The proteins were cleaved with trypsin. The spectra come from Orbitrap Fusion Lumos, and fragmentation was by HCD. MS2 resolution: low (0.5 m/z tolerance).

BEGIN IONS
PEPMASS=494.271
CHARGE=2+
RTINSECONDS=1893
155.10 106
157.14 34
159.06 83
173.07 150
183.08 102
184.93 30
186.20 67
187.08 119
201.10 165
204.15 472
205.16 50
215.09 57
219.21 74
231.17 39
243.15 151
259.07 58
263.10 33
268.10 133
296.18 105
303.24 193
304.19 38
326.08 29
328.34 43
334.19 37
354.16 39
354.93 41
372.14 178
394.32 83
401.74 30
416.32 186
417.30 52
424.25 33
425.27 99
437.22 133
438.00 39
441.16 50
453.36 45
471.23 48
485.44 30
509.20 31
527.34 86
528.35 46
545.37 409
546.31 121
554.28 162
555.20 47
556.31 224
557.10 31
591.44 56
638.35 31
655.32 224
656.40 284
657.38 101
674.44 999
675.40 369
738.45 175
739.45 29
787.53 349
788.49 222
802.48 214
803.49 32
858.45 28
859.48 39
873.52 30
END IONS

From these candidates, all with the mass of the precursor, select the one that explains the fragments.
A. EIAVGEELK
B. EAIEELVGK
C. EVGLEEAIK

The answer is B, EAIEELVGK. Matched b and y fragment ions: 3 for A, 9 for B and 3 for C.

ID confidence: 99%
Ion assignments:
mz,ion
173.07,a2
183.08,b2-H2O
186.20,y2-H2O
187.08,y2-NH3
201.10,b2
204.15,y2
296.18,b3-H2O
303.24,y3
394.32,y7^2
416.32,y4
417.30,y4+i
425.27,b4-H2O
485.44,parent-H2O^2
527.34,y5-H2O
545.37,y5
546.31,y5+i
554.28,b5-H2O
555.20,b5-H2O+i
656.40,y6-H2O
674.44,y6
675.40,y6+i
787.53,y7
788.49,y7+i
858.45,y8